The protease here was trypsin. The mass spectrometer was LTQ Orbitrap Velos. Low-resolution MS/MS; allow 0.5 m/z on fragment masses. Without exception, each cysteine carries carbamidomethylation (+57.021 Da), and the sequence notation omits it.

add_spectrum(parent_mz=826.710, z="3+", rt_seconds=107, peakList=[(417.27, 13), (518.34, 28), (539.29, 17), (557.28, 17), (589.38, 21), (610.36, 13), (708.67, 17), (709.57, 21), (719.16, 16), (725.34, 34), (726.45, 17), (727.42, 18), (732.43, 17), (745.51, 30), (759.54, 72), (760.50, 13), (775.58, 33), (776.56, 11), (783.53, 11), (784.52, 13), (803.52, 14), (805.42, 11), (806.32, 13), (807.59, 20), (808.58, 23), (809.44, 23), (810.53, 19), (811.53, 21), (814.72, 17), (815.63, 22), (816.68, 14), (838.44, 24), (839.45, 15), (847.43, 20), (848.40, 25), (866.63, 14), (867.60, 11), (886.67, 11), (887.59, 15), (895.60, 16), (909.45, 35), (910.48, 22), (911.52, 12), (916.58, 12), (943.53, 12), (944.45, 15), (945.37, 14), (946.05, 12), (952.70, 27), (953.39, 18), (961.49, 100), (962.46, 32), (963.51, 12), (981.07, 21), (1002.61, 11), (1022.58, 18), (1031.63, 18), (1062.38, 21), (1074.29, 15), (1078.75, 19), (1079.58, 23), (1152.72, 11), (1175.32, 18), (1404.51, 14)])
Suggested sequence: ELAGWMCDVLDNINDE(me)ATIER
Conf.: fairly confident
PTMs: methylation on E16
Calculated monoisotopic mass: 2477.1203 Da
Bonds covered: 11 of 20
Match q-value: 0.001
Neutral mass: 2477.108 Da
Order taken from the database: L2-W5, M6-C7, D8-V9, L10-I13, I19-E20
Peak labels: 417.27 (y3) | 518.34 (y4) | 539.29 (b5-H2O) | 557.28 (b5) | 589.38 (y5) | 732.43 (y6) | 759.54 (b13++) | 847.43 (y7) | 848.40 (b7) | 943.53 (y8-H2O) | 944.45 (y8-NH3) | 961.49 (y8) | 962.46 (y8 isotope) | 981.07 (b17++) | 1022.58 (b18-H2O++) | 1031.63 (b18++) | 1062.38 (b9) | 1152.72 (b20++) | 1175.32 (y20++)